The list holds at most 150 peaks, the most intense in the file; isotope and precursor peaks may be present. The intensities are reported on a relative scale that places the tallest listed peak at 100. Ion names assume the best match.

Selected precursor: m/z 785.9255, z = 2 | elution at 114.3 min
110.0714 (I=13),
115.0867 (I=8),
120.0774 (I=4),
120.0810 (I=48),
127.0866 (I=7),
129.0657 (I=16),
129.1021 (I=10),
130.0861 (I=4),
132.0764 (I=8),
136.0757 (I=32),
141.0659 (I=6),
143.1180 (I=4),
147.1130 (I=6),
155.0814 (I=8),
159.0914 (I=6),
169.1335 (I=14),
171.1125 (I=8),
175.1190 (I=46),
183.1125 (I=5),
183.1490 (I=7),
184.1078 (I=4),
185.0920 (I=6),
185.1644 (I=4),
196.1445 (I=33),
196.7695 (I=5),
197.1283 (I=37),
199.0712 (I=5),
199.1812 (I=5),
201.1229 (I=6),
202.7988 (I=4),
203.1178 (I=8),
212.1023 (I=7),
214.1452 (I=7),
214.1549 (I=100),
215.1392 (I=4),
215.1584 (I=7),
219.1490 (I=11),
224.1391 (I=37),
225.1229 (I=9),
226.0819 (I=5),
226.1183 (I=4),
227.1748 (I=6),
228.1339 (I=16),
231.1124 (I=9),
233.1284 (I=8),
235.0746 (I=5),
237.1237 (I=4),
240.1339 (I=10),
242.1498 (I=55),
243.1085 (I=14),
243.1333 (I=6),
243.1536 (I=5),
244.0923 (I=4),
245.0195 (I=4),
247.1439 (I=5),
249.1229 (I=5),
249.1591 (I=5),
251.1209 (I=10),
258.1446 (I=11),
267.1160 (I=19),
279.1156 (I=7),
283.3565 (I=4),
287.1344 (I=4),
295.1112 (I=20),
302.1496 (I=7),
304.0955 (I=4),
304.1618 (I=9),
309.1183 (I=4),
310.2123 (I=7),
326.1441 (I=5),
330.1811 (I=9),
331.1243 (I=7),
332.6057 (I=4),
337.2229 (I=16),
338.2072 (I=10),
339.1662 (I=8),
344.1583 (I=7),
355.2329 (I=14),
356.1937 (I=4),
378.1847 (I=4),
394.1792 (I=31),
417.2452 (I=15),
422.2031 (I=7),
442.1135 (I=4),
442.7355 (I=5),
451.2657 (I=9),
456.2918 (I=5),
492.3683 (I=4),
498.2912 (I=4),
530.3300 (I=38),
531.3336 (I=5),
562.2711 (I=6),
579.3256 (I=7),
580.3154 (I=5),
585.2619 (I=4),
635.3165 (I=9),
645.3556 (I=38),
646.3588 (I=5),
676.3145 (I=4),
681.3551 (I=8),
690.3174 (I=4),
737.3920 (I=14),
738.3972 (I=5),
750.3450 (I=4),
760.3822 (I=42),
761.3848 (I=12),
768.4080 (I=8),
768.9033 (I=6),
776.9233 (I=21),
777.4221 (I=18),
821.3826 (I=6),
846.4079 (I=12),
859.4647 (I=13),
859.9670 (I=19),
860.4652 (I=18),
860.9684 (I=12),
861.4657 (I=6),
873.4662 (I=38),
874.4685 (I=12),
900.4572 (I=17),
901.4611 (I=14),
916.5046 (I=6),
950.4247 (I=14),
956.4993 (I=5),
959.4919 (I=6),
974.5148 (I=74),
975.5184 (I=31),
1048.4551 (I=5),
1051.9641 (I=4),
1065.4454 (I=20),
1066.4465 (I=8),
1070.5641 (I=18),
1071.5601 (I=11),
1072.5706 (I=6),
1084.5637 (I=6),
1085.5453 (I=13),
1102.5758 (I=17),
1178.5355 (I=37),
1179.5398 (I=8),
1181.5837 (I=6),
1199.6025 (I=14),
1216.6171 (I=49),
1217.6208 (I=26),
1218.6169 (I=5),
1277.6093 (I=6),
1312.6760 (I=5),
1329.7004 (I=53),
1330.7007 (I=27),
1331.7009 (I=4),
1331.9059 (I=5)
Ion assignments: y1 at 175.1190, y2 at 304.1618, y3 at 417.2452, y4 at 530.3300, y5 at 645.3556, y6 at 760.3822, y7 at 873.4662, y8 at 974.5148, y9 at 1102.5758, y10 at 1216.6171, y11 at 1329.7004, b2 at 242.1498, b3 at 355.2329, y2-17 at 287.1344, y8-18 at 956.4993, y9-18 at 1084.5637, y9-17 at 1085.5453, y11-17 at 1312.6760, b2-18 at 224.1391, b2-17 at 225.1229, b3-18 at 337.2229, b3-17 at 338.2072, b4-18 at 451.2657, b5-18 at 579.3256, b6-17 at 681.3551, a2 at 214.1549, p-18^2+ at 776.9233, int(TI-18) at 197.1283, int(II-28) at 199.1812, int(TI) at 215.1392, int(II) at 227.1748, int(IN) at 228.1339, int(NQ) at 243.1085, int(IE) at 243.1333, int(NQT-18) at 326.1441, int(NQT) at 344.1583, int(INQ) at 356.1937, a2 13C at 215.1584, b2 13C at 243.1536, y4 13C at 531.3336, y5 13C at 646.3588, y6 13C at 761.3848, p-18^2+ 13C at 777.4221, y7 13C at 874.4685, y8 13C at 975.5184, y10 13C at 1217.6208, y10 13C2 at 1218.6169, y11 13C at 1330.7007, y11 13C2 at 1331.7009
Putative peptide: QIINQTIDDIIER (0.99)
PTMs: none
Theoretical neutral mass: 1569.8362 Da
Precursor error: +0.1 ppm
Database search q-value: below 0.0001
Taxon: Dicentrarchus labrax

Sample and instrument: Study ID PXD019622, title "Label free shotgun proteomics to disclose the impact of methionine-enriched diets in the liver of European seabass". The material is from Dicentrarchus labrax. The digest was prepared with trypsin. The instrument used was Q Exactive.